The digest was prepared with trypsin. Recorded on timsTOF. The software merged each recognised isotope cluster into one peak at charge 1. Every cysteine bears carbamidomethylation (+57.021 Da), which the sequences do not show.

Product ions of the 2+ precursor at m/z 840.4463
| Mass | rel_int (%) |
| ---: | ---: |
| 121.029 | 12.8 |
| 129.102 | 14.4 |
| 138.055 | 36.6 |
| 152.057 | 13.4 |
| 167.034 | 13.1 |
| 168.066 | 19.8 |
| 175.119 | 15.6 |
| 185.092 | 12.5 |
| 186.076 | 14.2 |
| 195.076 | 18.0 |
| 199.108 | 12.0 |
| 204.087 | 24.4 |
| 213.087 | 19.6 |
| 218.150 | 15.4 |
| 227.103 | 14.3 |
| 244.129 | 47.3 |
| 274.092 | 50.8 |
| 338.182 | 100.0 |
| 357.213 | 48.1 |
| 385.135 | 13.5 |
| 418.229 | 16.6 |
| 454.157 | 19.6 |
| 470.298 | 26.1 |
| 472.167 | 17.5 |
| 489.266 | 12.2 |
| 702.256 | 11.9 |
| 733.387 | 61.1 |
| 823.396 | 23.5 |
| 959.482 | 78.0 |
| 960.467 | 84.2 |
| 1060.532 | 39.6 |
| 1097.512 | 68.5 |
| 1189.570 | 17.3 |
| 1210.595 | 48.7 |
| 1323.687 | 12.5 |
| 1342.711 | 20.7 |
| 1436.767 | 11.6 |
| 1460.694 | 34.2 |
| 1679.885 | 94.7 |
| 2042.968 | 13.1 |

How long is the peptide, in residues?
14 amino acid residues.

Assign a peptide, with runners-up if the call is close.
1) SGVLIIHHLQEDYR | high

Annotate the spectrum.
y1 175.119; y2 338.182; y6 823.396; y8 1097.512; y9 1210.595; y10 1323.687; y11 1436.767; b3 244.129; b4 357.213; b5 470.298; b12 1342.711; precursor 1679.885

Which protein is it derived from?
Glucose-6-phosphatase 2 (G6pc2, Q9Z186), residues 7 to 20.

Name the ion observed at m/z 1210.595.
Peak m/z 1210.595 -> y9: the last 9 residues (IHHLQEDYR), charge 1+.

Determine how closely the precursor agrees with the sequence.
We calculate m/z 840.4468, so the error is -0.6 ppm.

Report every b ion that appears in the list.
b3, b4, b5 and b12.